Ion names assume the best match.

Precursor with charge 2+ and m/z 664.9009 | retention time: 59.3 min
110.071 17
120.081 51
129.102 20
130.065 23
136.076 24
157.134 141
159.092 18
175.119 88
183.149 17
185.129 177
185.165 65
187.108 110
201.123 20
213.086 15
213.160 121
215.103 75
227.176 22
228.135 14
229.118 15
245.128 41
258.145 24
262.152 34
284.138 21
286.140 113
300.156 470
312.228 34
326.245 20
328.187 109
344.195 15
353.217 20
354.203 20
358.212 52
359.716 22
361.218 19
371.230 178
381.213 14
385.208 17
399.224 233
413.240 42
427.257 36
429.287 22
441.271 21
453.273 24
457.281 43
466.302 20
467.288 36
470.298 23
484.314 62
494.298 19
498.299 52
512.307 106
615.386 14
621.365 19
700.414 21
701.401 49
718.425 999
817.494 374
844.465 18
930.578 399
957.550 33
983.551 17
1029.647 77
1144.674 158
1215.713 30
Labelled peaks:
175.119 y1 +R
262.152 y2 +S
361.218 y3 +V
718.425 y6 +PFL
359.716 y6^2
817.494 y7 +V
930.578 y8 +L
1029.647 y9 +V
1144.674 y10 +D
1215.713 y11 +A
185.129 b2 +LA
300.156 b3 +D
399.224 b4 +V
512.307 b5 +L
245.128 y2-NH3
344.195 y3-NH3
457.281 y4-NH3
700.414 y6-H2O
701.401 y6-NH3
381.213 b4-H2O
494.298 b5-H2O
157.134 a2
371.230 a4
484.314 a5
185.165 int VL-CO
187.108 int VS
213.160 int VL
215.103 int DV
286.140 int ADV
312.228 int VLV
328.187 int DVL
358.212 int PFL
427.257 int DVLV
120.081 immonium F
Top candidate: LADVLVPFLVSR, 99%
PTMs: none | Theoretical neutral mass: 1327.7864 Da | Intensity explained: 87% | Bond coverage: 9 of 11 | Protein match: Pup--protein ligase (pafA, Q0RLT2) | Residues: 137-148 | Neutral mass: 1327.787 Da | Residues whose order the peaks leave open: P7-L9

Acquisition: Species sampled: Frankia alni ACN14a. Recorded for this sample: strain: ACN14a. Protease: trypsin. Spectra from Q Exactive.